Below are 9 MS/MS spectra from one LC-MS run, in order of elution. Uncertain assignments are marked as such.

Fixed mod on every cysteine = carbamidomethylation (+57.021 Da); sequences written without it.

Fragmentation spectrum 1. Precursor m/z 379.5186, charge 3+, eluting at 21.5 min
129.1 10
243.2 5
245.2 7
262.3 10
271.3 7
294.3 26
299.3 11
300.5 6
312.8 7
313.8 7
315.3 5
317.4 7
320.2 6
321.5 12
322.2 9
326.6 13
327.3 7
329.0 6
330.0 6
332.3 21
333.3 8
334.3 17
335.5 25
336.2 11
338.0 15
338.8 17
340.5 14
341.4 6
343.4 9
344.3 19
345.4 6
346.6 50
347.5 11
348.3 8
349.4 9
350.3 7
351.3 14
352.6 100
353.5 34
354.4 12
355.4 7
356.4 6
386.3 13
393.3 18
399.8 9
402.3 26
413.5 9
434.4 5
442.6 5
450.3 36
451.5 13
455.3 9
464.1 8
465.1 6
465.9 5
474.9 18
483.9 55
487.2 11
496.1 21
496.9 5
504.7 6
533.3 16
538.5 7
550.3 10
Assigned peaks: y2 or y5^2 = 294.3, b2 = 334.3, b5^2 = 344.3, y3 = 393.3, y7^2 = 402.3, y4 = 450.3, y8^2 = 483.9, b8^2 = 496.1, b4 = 550.3
Shortlist: {"(ac)-KYTDHGVM(ox)K": 0.80}

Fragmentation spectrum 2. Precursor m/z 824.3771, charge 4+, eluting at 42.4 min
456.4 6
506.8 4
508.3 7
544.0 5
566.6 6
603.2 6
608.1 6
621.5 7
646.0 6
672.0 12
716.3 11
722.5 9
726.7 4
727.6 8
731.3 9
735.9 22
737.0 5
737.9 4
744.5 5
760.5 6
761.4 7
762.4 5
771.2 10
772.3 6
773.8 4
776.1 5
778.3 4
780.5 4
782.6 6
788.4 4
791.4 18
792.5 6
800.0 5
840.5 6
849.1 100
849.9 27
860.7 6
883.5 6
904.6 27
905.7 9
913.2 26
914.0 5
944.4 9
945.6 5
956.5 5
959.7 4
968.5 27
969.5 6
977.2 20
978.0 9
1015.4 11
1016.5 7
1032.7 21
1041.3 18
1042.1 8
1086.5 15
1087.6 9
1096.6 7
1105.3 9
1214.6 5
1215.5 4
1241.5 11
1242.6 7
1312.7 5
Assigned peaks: none
Shortlist: no confident match

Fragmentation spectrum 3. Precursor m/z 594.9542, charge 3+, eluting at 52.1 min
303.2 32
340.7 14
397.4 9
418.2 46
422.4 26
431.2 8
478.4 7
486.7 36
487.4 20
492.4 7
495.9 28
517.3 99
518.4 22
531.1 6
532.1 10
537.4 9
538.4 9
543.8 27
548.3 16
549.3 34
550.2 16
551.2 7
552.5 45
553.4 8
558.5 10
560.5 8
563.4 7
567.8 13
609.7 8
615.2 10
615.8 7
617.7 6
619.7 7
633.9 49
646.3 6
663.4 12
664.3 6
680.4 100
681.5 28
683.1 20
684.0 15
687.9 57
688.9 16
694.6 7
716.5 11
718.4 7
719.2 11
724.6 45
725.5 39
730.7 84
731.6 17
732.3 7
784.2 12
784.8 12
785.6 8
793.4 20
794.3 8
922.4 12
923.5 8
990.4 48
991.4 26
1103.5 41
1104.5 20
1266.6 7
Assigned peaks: y2 = 303.2, y5^2 = 340.7, y6^2 = 397.4, y3 = 418.2, b7-18^2 = 422.4, b7^2 = 431.2, b8-18^2 = 486.7, b8^2 = 495.9, y4 = 517.3, y4 13C = 518.4, b4-18 = 531.1, b4-17 = 532.1, b4 = 549.3, b4 13C = 550.2, b9^2 = 552.5, y10^2 = 617.7, b10^2 = 633.9, b5-17 = 646.3, b5 or y5-17 = 663.4, y5 = 680.4, y5 13C = 681.5, y6 = 793.4, y6 13C = 794.3, y7 = 922.4, y7 13C = 923.5, b8 = 990.4, b8 13C = 991.4, b9 = 1103.5, b9 13C = 1104.5, b10 = 1266.6
Shortlist: {"(fo)-KFMNNPTEIYVDQR": 0.45, "K(fo)FMNNPTEIYVDQR": 0.10}
Same sequence; the site is what is uncertain.

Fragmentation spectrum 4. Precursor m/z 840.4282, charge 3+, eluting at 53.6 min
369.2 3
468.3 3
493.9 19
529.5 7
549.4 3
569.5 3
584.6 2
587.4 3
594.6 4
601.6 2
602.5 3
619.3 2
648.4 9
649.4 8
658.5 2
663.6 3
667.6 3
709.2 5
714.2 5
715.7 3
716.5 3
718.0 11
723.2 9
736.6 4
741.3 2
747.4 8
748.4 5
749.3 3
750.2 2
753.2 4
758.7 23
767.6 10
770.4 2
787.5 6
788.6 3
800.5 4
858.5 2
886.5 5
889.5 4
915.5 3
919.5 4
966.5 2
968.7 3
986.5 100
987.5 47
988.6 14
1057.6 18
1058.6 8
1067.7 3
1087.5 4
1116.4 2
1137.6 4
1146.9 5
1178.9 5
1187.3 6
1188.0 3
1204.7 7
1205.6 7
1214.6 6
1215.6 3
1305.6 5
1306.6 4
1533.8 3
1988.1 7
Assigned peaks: b4-18 = 369.2, y9^2 = 493.9, y5-18 = 587.4, b6 = 619.3, b13^2 = 658.5, b14-18^2 or b14-17^2 = 723.2, b7 = 747.4, b7 13C = 748.4, b15^2 = 767.6, y7-18 = 800.5, y8 = 889.5, y9 = 986.5, y9 13C = 987.5, y10 = 1057.6, y10 13C = 1058.6, b23^2 = 1187.3, y11 = 1204.7, b12 = 1214.6, b12 13C = 1215.6, y12 = 1305.6, y12 13C = 1306.6, b15 = 1533.8
Shortlist: {"VETGTMKPGDVVTFAPANVTT(fo)EVK": 0.20, "VETGTMKPGDVVTFAPANVT(fo)TEVK": 0.20}
Same sequence; the site is what is uncertain.

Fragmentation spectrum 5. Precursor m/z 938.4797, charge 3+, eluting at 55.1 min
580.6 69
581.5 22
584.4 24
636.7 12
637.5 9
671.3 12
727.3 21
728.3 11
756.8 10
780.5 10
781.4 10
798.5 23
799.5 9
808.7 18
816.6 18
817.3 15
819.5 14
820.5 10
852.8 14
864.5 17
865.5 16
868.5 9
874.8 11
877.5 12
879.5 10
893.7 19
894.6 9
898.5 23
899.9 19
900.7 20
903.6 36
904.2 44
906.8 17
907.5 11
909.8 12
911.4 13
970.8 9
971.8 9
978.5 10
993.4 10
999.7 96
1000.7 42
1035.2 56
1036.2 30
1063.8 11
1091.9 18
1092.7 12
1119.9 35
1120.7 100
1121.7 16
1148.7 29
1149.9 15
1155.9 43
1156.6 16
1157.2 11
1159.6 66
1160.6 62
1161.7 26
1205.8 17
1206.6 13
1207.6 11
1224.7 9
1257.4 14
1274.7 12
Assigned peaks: y11^2 = 580.6, y17^2 = 864.5, y8 = 868.5, y18^2 = 899.9, y21^2 = 999.7, y22^2 = 1035.2, y24^2 = 1119.9, y25^2 = 1155.9, y11 = 1159.6
Shortlist: {"ATETTAGIAGAAAGQ(deam)LGVLPPPPGTEEHAK": 0.70}

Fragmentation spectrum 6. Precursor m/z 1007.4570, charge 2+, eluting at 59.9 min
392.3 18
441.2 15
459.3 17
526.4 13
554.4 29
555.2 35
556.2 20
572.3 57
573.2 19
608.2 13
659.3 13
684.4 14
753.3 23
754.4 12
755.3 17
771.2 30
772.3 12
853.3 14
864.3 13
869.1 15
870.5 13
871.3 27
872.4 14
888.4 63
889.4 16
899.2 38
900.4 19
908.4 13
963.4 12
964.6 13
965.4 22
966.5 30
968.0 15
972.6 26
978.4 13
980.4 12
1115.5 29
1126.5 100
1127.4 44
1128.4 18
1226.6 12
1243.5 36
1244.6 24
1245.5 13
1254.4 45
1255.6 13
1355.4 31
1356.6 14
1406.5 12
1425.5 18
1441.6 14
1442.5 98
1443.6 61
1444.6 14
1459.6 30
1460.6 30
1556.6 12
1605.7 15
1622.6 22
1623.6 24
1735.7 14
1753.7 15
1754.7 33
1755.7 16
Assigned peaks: y3 = 392.3, b4-18 = 441.2, b4 = 459.3, b5-18 = 554.4, y4 = 555.2, b5 = 572.3, b5 13C = 573.2, b6 = 659.3, y5 = 684.4, y6 = 771.2, y6 13C = 772.3, b8-18 = 870.5, b8-17 = 871.3, b8-17 13C = 872.4, b8 = 888.4, b8 13C = 889.4, y7 = 899.2, y7 13C = 900.4, b10 = 1115.5, y9 = 1126.5, y9 13C = 1127.4, b11-17 = 1226.6, b11 = 1243.5, b11 13C = 1244.6, y10 = 1254.4, y10 13C = 1255.6, y11 = 1355.4, y12-17 = 1425.5, b13-18 = 1441.6, y12 = 1442.5, y12 13C = 1443.6, b13 = 1459.6, b13 13C = 1460.6, b14-17 = 1605.7, b14 = 1622.6, b14 13C = 1623.6, b15-18 = 1735.7, b15 = 1753.7
Shortlist: {"ELTDISTQLNQSQ(deam)YMNQ": 0.98}
Mods: deamidation on Q13
Error: -0.1 ppm
Intensity explained: 72%
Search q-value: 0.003
Source protein: RNA helicase (TCDM_04204, V5B1V6)

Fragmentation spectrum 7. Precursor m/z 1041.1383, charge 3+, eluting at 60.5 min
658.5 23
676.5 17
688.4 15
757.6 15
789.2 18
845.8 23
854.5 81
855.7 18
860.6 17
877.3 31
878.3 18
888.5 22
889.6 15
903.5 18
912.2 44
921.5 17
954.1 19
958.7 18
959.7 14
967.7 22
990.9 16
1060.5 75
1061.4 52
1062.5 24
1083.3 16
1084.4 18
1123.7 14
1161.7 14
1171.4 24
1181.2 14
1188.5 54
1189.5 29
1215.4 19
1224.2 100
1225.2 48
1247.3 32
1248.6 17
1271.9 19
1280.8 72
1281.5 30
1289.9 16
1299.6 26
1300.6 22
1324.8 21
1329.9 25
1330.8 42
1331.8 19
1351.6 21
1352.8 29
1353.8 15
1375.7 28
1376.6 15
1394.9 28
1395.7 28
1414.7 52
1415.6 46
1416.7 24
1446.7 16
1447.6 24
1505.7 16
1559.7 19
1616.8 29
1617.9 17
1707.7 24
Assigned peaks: y5 = 658.5, y11^2 = 676.5, y15^2 = 854.5, b7 = 877.3, b7 13C = 878.3, y7 = 888.5, y7 13C = 889.6, y16^2 = 912.2, b17^2 = 967.7, y9 = 1060.5, y9 13C = 1061.4, y10-17 or y21-18^2 = 1171.4, y10 = 1188.5, y10 13C = 1189.5, y22^2 = 1224.2, y23^2 = 1280.8, b11-18 = 1281.5, b11 = 1299.6, b11 13C = 1300.6, y24^2 = 1329.9, y11 = 1351.6, y25^2 = 1394.9, b12 = 1414.7, b12 13C = 1415.6, y15 = 1707.7
Shortlist: {"FWEVISDEHGVDPTGTYQGDS(fo)DLQLER": 0.85}
Mods: formylation on S21
Error: -0.6 ppm
Intensity explained: 54%
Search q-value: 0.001

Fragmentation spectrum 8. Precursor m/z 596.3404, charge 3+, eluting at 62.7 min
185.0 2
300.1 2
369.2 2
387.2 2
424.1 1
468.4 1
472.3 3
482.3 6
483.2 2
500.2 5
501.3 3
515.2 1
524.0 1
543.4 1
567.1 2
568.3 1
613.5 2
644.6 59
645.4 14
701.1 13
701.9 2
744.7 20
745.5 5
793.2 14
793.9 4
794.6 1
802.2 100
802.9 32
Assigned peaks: b3 = 300.1, a5 = 472.3, b5-18 = 482.3, b5-18 13C = 483.2, b5 = 500.2, y11^2 = 644.6, y12^2 = 701.1, y13^2 = 744.7, y14-18^2 = 793.2, y14^2 = 802.2
Shortlist: {"ALDSLIQT(fo)AFRPVVTK": 0.80, "ALDSLIQTAFRPVVT(fo)K": 0.05}
Same sequence; the site is what is uncertain.
Source protein: Uncharacterized protein (TCDM_06825, V5BFQ6)

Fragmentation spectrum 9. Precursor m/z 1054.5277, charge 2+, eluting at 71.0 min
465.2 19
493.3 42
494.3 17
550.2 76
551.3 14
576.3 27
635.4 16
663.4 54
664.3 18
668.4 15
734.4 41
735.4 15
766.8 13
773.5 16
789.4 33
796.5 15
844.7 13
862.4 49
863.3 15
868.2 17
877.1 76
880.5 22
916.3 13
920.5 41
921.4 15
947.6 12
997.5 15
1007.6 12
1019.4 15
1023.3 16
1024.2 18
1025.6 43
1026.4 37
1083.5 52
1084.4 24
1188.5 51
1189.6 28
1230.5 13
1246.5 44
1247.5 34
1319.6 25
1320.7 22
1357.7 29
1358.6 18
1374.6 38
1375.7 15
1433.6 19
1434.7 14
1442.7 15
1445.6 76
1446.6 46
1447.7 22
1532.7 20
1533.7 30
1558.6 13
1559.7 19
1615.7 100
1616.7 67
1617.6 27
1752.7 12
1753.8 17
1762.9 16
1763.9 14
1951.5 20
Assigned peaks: none
Shortlist: no confident match

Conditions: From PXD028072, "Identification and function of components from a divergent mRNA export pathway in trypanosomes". Organism of origin: Trypanosoma cruzi Dm28c. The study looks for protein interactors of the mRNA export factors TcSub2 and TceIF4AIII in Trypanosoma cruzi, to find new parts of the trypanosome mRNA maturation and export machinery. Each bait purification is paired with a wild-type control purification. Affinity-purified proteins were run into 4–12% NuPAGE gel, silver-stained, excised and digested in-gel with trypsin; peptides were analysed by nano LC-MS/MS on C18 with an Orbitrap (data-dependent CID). Conditions of this sample: strain: Dm28c; treatment: pull-down bait TcSub2. Protease for the digest: trypsin. Measurements were performed with LTQ Orbitrap XL ETD as the instrument. Low-resolution MS/MS; allow 0.5 m/z on fragment masses.